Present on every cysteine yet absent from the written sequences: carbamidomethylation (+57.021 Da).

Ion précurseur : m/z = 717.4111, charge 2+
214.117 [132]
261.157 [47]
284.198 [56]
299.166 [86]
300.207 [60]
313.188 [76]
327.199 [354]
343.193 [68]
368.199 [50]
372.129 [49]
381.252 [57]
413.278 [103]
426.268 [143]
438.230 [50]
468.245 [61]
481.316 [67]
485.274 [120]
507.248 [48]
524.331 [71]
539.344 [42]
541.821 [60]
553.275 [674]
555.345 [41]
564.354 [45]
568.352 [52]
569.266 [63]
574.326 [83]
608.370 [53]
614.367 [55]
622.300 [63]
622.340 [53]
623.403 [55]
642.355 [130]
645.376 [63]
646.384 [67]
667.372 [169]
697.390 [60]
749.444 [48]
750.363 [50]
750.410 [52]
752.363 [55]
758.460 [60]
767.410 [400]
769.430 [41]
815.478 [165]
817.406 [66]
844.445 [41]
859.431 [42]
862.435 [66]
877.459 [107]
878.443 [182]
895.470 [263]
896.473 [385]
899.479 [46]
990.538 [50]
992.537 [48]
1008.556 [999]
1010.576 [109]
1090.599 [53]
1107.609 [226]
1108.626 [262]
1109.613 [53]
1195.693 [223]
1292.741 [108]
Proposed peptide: AAALVLQTIWGYK [99%]
Modifications: none
Theoretical neutral mass: 1432.8078 Da
Intensity explained: 48%
Cleavages seen: 7 of 12
Organism: Mus musculus
Order not fixed by the main ion series: T8-I9, W10-K13
Explained peaks: b3 214.117 | internal-ALV 284.198 | b4 327.199 | b5 426.268 | y4 553.275 | y11^2 646.384 | y6 767.410 | y7-H2O 877.459 | y7-NH3 878.443 | y7 895.470 | y8-H2O 990.538 | y8 1008.556 | y9-NH3 1090.599 | y9 1107.609

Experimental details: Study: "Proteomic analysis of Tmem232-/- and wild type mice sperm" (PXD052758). The sample was taken from Mus musculus. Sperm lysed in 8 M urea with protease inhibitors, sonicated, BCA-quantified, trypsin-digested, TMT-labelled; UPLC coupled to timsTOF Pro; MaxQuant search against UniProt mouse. Experimental condition: material: sperm from caudal epididymis; time: 8 weeks old; multiplexed genotypes: Tmem232 knockout and wild type. Digestion: trypsin. These spectra were measured on timsTOF Pro. These are deconvoluted peaks, so an ion of higher charge, the precursor included, can appear at its 1+ m/z.